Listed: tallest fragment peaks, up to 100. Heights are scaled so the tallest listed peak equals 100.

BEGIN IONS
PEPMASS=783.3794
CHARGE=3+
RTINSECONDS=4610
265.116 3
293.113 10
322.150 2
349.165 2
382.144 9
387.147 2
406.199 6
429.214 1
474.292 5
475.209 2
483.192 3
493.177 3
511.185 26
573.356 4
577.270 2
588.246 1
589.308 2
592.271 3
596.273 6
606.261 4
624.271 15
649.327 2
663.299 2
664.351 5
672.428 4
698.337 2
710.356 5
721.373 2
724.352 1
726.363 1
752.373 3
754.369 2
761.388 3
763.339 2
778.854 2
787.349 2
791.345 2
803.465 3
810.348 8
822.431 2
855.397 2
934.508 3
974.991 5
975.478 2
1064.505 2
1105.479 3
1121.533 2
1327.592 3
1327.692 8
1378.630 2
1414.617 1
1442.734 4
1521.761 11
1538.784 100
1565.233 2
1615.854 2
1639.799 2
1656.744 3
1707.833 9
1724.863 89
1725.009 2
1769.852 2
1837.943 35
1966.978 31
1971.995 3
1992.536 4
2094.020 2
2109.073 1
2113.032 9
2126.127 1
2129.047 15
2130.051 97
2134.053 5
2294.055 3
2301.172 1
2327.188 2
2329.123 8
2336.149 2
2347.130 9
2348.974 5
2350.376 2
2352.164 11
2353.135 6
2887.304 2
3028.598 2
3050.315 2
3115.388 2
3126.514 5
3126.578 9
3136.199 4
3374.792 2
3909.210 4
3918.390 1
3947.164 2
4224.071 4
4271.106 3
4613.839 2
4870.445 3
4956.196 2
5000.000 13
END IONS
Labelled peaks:
1538.784: y13
2130.051: y17
1724.863: y14
1837.943: y15
1966.978: y16
511.185: b4
624.271: b5
1521.761: y13-17
293.113: internal-YE
1707.833: y14-17
382.144: b3
2113.032: y17-17
810.348: b6
1327.692: y11
406.199: internal-YEI
596.273: a5
974.991: y16-18^2
474.292: y4
664.351: y11^2
606.261: b5-18
672.428: y6
573.356: y5
761.388: y13-17^2
265.116: internal-YE-28
934.508: y8
803.465: y7
493.177: b4-18
483.192: a4
975.478: y16-17^2
754.369: y18^3
721.373: y12^2
1414.617: b11
429.214: internal-EIW
Peptide matches:
* SMYEIWPNHQQMMVVLVDK - high
Modified residues: none; Molecular formula: C105H162N26O29S3; Backbone bonds with an ion: 13 of 18; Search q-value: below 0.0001

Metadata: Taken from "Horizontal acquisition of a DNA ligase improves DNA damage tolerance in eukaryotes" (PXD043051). The origin of the sample is Adineta vaga. Experimental condition: material: whole animal soluble protein extract. Protease used: trypsin. Mass spectrometer used: timsTOF Pro.